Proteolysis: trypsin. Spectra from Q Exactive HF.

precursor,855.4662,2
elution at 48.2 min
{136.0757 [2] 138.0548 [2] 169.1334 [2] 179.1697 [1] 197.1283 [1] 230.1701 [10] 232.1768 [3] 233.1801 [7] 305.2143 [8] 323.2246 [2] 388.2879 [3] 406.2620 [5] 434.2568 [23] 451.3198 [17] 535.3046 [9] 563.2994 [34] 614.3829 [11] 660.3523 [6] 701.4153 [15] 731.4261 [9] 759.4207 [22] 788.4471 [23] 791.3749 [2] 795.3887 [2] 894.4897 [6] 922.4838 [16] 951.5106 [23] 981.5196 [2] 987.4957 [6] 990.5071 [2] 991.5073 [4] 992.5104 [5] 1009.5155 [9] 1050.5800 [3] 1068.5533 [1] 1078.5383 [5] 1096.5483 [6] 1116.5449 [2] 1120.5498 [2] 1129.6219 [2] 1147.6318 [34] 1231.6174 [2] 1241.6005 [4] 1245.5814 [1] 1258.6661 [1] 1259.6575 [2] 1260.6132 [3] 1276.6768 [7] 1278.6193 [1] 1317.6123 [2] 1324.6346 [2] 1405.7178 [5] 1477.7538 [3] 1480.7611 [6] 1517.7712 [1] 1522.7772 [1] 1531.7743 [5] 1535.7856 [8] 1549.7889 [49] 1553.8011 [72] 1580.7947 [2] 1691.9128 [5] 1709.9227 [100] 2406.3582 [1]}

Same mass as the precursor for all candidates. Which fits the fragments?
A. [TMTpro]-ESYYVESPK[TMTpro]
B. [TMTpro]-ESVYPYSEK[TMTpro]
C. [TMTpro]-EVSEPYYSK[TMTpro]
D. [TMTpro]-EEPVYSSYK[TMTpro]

Pick D, [TMTpro]-EEPVYSSYK[TMTpro]. Count the b and y ions that match: 3 for A, 3 for B, 5 for C and 15 for D.

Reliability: 99%
Annotated peaks: y1 at 451.3198, y2 at 614.3829, y3 at 701.4153, y4 at 788.4471, y5 at 951.5106, y6 at 1050.5800, y7 at 1147.6318, y8 at 1276.6768, b1 at 434.2568, b2 at 563.2994, b3 at 660.3523, b4 at 759.4207, b5 at 922.4838, b6 at 1009.5155, b7 at 1096.5483, y7-H2O at 1129.6219, y8-H2O at 1258.6661, y8-NH3 at 1259.6575, b6-H2O at 991.5073, b7-H2O at 1078.5383, b8-H2O at 1241.6005, a1 at 406.2620, a2 at 535.3046, a4 at 731.4261, a5 at 894.4897, a6 at 981.5196, a7 at 1068.5533, prec at 1709.9227, PV-CO internal at 169.1334, PV internal at 197.1283, Imm-Y at 136.0757, intact tag at 305.2143